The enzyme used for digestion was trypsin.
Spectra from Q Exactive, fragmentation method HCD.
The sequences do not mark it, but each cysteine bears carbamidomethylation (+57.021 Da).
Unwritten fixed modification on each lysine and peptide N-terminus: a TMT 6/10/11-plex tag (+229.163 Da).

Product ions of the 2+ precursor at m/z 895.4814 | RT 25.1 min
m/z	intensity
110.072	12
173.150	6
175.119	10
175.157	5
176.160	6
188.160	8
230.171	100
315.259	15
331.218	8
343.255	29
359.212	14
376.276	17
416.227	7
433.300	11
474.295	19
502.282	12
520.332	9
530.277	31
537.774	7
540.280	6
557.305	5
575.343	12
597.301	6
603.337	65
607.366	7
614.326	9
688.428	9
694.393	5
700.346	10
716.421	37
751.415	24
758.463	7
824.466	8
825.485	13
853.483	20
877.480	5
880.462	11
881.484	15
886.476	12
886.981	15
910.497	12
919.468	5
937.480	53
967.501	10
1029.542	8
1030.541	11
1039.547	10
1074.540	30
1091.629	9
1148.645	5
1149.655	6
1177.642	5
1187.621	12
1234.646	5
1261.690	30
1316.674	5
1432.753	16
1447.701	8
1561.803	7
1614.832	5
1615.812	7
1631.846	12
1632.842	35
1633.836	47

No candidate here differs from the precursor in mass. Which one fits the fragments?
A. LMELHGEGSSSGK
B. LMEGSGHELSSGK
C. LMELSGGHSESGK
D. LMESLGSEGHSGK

A, LMELHGEGSSSGK.

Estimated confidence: 99%
Peak annotations: immonium H = 110.072, intact tag = 230.171, a1 = 315.259, b1 = 343.255, y1 = 376.276, y2 = 433.300, b2 = 474.295, y3 = 520.332, y9^2 = 537.774, a3 = 575.343, b3 = 603.337, y4 = 607.366, a4 = 688.428, y5 = 694.393, b4 = 716.421, y6 = 751.415, a5 = 825.485, b5 = 853.483, y7 = 880.462, precursor-H2O^2 = 886.476, precursor-H2O^2 M+1 = 886.981, b6 = 910.497, y8-H2O = 919.468, y8 = 937.480, b7 = 1039.547, y9 = 1074.540, y10 = 1187.621, y11 = 1316.674, y12 = 1447.701